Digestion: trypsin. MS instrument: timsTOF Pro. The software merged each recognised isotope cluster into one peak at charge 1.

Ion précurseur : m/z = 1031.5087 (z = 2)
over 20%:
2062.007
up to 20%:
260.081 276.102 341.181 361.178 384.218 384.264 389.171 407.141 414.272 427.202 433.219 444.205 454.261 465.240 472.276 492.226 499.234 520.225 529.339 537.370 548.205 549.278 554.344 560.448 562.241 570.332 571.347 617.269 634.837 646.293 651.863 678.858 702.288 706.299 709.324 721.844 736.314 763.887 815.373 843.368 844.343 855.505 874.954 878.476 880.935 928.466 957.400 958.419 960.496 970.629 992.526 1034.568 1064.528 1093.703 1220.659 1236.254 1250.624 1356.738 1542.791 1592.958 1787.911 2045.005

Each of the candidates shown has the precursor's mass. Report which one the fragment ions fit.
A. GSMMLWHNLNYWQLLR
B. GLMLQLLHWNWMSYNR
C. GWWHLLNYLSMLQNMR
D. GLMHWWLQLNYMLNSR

Answer: A, GSMMLWHNLNYWQLLR.

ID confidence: 0.99
Interpreted peaks:
* 529.339 = y4
* 878.476 = y6
* 992.526 = y7
* 1356.738 = y10
* 678.858 = y10^2
* 1542.791 = y11
* 276.102 = b3
* 407.141 = b4
* 520.225 = b5
* 706.299 = b6
* 843.368 = b7
* 957.400 = b8
* 384.264 = y3-17
* 492.226 = a5
* 2062.007 = parent